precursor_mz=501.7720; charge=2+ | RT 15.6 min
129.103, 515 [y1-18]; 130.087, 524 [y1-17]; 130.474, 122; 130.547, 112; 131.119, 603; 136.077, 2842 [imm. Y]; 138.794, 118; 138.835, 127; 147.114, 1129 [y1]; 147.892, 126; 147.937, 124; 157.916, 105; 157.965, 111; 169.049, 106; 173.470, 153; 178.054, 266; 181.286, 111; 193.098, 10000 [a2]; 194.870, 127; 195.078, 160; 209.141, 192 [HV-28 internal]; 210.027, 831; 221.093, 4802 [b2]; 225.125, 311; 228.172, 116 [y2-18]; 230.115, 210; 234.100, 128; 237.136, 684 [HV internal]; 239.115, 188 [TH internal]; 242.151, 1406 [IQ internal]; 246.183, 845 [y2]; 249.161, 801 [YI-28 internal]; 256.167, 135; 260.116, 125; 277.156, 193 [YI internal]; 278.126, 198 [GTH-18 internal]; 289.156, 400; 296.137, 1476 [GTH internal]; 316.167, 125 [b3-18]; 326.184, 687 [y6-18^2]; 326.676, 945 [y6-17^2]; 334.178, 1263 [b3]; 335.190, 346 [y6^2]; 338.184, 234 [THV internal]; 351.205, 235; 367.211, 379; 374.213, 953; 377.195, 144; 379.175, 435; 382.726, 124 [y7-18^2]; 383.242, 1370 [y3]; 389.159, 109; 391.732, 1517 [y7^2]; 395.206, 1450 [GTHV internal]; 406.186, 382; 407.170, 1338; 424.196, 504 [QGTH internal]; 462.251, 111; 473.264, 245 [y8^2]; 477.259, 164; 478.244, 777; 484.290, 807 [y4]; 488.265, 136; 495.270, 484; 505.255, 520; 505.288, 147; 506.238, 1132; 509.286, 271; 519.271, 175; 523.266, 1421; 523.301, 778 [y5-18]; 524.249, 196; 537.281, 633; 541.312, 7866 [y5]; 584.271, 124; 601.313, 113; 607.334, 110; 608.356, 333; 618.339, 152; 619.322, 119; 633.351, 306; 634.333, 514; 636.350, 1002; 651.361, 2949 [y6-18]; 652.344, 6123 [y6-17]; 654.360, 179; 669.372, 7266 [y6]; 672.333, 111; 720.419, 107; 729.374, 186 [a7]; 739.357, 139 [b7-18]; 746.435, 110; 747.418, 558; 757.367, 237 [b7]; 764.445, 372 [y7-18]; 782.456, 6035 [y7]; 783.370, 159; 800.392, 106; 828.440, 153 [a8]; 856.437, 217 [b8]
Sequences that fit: {"GYIQGTHVK": 0.99}
Modifications: none | Chemical formula: C45H71N13O13 | Monoisotopic mass: 1001.5294 Da | Cleavage: one end was not made by the enzyme | Residues whose order the peaks leave open: none

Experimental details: The sample analysed here came from Candidatus Kuenenia stuttgartensis. Cell extract of the anammox bacterium Kuenenia stuttgartiensis strain CSTR1 was separated by size exclusion chromatography into 0.5 mL fractions. Each fraction and the crude extract were analysed by shotgun proteomics to map protein elution profiles. Proteins were cut into peptides with trypsin. Mass spectrometer Orbitrap Fusion, fragmentation HCD.